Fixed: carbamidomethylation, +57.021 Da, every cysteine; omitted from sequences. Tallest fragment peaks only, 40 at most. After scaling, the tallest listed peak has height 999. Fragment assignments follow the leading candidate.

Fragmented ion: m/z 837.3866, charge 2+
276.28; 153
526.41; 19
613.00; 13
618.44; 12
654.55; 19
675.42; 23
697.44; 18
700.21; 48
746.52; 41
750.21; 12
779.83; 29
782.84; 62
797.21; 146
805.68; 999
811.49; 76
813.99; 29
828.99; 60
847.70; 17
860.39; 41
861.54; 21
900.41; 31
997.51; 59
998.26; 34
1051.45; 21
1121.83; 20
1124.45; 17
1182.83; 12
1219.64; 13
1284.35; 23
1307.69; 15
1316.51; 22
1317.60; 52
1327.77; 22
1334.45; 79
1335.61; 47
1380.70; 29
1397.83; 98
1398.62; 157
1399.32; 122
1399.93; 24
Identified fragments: 618.44 y5 | 675.42 y6 +G | 746.52 y7 +A | 860.39 y8 +N | 997.51 y9 +H | 1327.77 y12 +ENS | 797.21 b7-17 | 900.41 a8 | 276.28 y2 or b2 | 1398.62 y13 or b13 | 861.54 y8 iso1
Assignment: M[+15.9949]KAENSHNAGQVDTR
Conf.: confident
Modifications: oxidation on M1 | Chemical formula: C65H108N24O26S | Calculated monoisotopic mass: 1672.7587 Da | Error: -0.1 ppm | Intensity explained: 26% | Bond coverage: 6 of 14 | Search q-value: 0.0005 | Protein match: Ankyrin repeat and KH domain-containing protein 1 (ANKHD1, Q8IWZ3) | Protein positions: 193-207 | Observed mass: 1672.759 Da | Residues the ladder does not order: M1-A3, E4-S6, Q11-R15

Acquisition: Sample source (organism): Homo sapiens. Recorded for this sample: strain: MCF-7; material: cells; extract: immunoprecipitate, in-gel trypsin digest. Digestion was done with trypsin. Low-resolution MS/MS; allow 0.5 m/z on fragment masses.